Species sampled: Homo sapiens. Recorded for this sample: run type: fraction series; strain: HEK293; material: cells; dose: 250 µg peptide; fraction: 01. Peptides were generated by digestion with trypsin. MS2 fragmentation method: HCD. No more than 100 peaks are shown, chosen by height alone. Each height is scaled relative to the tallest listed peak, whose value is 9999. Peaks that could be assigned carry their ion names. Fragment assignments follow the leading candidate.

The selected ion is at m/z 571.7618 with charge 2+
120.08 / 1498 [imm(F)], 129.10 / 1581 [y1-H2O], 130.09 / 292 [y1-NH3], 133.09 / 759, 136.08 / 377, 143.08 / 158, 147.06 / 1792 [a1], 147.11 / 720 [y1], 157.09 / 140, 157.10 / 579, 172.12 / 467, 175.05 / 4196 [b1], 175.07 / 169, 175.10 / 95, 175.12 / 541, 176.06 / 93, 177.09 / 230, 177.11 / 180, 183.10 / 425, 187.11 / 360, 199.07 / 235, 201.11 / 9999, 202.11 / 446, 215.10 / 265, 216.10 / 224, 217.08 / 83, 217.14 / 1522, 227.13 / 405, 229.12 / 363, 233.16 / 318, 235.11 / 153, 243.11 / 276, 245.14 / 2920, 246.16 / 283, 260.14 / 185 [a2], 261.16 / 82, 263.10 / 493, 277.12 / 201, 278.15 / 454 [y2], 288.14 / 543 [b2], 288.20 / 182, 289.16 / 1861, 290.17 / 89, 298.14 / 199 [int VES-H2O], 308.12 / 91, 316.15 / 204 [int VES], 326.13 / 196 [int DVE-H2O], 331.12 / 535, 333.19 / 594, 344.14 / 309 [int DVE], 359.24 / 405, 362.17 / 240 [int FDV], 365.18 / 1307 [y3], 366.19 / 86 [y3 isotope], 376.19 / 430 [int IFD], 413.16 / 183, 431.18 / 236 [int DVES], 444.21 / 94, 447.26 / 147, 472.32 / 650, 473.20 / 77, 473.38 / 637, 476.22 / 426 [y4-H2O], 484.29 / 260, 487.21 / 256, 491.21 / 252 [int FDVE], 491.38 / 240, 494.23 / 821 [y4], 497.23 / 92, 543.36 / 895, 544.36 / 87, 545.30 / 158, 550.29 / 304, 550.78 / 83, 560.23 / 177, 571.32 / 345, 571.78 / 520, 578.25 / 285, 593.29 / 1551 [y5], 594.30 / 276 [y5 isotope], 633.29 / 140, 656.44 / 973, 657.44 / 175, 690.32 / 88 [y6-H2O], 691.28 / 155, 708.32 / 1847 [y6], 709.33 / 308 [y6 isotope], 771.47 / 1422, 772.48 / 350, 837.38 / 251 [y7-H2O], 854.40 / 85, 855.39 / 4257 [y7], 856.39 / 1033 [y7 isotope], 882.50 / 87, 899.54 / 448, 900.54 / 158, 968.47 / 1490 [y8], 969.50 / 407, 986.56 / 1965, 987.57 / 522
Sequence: [Carbamyl]-MIFDVESMK, 99%
Elemental formula: C49H79N11O16S2
Monoisotopic mass: 1141.5148 Da
Bonds covered: 8 of 8
Species: Homo sapiens